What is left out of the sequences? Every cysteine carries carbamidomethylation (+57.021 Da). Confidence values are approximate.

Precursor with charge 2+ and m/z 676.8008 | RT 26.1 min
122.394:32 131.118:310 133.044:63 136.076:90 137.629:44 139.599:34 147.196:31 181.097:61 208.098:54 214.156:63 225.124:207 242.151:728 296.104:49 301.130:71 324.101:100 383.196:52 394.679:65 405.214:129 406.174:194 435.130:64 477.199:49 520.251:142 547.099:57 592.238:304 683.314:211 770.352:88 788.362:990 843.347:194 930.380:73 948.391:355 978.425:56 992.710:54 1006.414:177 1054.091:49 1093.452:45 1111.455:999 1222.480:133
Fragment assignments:
  406.17 y3
  592.24 y5
  788.36 y7
  394.68 y7++
  948.39 y8
  1111.46 y9
  242.15 b2
  405.21 b3
  770.35 y7-H2O
  930.38 y8-H2O
  1093.45 y9-H2O
  1222.48 y10-NH3
  225.12 b2-NH3
  214.16 a2
  301.13 internal-HY
  324.10 internal-YC
  383.20 internal-PVGE
  520.25 internal-PVGEH
  683.31 internal-PVGEHY
  133.04 immonium C(cam)
  136.08 immonium Y
Likeliest peptide: LQYCPVGEHYS
Conf.: 0.99
Modifications: only the fixed ones | Elemental formula: C60H85N15O19S | Calculated monoisotopic mass: 1351.5867 Da | Error: +0.3 ppm | Share of listed intensity explained: 80% | Source protein: Uncharacterized protein (FEAC_26860, A0A0D8FRK7) | Protein's organism: Ferrimicrobium acidiphilum | Observed mass: 1351.587 Da | Termini: one end was not made by the enzyme

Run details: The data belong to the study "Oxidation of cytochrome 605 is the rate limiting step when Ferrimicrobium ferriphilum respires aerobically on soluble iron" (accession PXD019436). Biological source: Ferrimicrobium acidiphilum DSM 19497. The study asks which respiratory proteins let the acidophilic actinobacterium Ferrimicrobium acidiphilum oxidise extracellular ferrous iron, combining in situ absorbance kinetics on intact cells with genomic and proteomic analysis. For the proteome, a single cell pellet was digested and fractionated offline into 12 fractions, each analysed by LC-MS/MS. Conditions of this sample: strain: DSM 19497; material: cells. The sample was digested using trypsin. Instrument = Orbitrap Fusion; fragmentation = HCD.